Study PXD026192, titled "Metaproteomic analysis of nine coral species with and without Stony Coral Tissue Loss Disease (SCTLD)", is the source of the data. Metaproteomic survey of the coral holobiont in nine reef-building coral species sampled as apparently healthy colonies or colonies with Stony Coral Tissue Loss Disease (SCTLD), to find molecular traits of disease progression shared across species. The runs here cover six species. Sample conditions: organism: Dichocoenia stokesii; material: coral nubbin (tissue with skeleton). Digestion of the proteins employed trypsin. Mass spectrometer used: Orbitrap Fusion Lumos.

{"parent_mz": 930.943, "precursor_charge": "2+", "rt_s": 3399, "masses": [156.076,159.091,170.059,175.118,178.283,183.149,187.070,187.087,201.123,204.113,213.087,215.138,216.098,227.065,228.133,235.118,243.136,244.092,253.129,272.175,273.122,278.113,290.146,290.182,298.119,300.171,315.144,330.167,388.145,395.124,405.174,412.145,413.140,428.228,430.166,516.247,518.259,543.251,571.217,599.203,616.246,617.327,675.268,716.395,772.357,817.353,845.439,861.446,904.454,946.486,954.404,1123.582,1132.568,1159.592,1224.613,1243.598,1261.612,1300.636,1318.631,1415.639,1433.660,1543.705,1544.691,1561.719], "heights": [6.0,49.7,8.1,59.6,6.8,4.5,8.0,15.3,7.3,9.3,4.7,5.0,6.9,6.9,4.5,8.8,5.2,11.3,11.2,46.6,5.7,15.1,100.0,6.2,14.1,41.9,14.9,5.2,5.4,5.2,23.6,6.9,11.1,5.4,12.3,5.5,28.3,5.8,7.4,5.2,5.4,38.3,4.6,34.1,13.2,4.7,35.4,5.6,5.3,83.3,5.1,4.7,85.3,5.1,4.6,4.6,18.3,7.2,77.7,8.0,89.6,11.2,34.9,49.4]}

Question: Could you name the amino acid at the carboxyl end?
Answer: It is arginine (R).

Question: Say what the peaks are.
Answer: y2 at 290.146, y12 at 1433.660, y9 at 1132.568, y8 at 946.486, y11 at 1318.631, y1 at 175.118, Imm-W at 159.091, y13 at 1561.719, a2 at 272.175, b2 at 300.171, y5 at 617.327, y7 at 845.439, y13-NH3 at 1544.691, y6 at 716.395, y4 at 518.259, y3 at 405.174, y10 at 1261.612, int. WQ at 315.144, y13-H2O 2+ at 772.357, int. QD at 244.092, y13-H2O at 1543.705, y12-H2O at 1415.639, int. GE at 187.070, int. QD-CO at 216.098, y2-NH3 at 273.122, int. WTEV at 516.247, b3 at 428.228, y3-NH3 at 388.145, int. TEV at 330.167, y10-H2O at 1243.598

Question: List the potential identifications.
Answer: IWQDGEWTEVVIDDR
Estimated confidence: almost certain

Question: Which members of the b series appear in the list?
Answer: b2 and b3.

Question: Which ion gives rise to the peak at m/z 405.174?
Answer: The m/z 405.174 peak is y3, meaning the last 3 residues (DDR), charge 1+.

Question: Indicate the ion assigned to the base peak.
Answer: Identity of m/z 290.146: y2 - the last 2 residues (DR), charge 1+.

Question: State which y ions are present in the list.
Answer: y1, y2, y3, y4, y5, y6, y7, y8, y9, y10, y11, y12 and y13.